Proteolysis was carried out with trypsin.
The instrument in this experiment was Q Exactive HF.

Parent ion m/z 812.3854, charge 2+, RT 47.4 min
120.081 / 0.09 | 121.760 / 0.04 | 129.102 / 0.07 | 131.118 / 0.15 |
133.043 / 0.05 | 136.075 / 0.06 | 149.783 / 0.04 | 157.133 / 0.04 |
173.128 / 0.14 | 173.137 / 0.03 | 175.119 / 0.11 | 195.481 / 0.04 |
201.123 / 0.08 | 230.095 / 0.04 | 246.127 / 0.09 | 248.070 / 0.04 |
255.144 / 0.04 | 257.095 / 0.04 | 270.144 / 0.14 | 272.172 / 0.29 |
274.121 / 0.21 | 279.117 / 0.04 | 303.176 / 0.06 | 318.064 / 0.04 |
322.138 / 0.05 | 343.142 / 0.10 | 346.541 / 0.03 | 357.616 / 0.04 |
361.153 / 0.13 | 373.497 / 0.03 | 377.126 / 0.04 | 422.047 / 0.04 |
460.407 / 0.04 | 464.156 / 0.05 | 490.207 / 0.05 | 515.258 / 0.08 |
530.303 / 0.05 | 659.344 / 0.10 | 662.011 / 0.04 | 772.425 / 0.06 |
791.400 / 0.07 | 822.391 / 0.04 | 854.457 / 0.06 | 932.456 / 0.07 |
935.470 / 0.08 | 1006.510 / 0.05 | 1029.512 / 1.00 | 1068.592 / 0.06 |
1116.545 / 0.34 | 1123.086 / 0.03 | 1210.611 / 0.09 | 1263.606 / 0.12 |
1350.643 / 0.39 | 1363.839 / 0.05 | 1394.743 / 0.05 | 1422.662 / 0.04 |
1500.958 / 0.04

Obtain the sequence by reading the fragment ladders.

The 2+ precursor at m/z 812.3854 corresponds to a neutral mass of 1622.756 Da.

The y-ion series, read from the C-terminus, with a start of 19.018 (water plus a proton):
y1 175.119: +156.101 = R
y2 303.176: +128.057 = Q
y4 530.303: +227.127 = possibly A + R, or L/I + N, or Q + V (order not shown)
y5 659.344: +129.041 = E
y6 772.425: +113.081 = L/I
y7 932.456: +160.031 = C(+57.02)
y8 1029.512: +97.056 = P
y9 1116.545: +87.033 = S
y10 1263.606: +147.061 = F
y11 1350.643: +87.037 = S
MH+ minus the last y ion: 273.12 = possibly C(+57.02) + L/I, or S + W (order not shown)

From the N-terminus, the b series, with one proton (1.007) as its origin:
b2 274.121: +273.114 = possibly C(+57.02) + L/I, or S + W (order not shown)
b3 361.153: +87.032 = S

Sequence with mass gaps: (273.114 Da)SFSPC[Carbamidomethyl]LE(227.127 Da)QR. L = Leu or Ile.

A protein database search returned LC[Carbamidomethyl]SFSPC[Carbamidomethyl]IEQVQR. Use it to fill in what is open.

- LC[Carbamidomethyl]: calculated 273.115, observed 273.114
- QV: calculated 227.127, observed 227.127
Its calculated mass is 1622.754 Da, and the precursor gives 1622.756.

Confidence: 99%
Explained peaks:
120.081,imm. F
133.043,imm. C(cam)
175.119,y_1
246.127,a_2
248.070,internal-C[Carbamidomethyl]S
274.121,b_2
303.176,y_2
322.138,internal-SFS
343.142,b_3-H2O
361.153,b_3
490.207,b_4-H2O
515.258,y_8 2+
530.303,y_4
659.344,y_5
772.425,y_6
932.456,y_7
1029.512,y_8
1116.545,y_9
1263.606,y_10
1350.643,y_11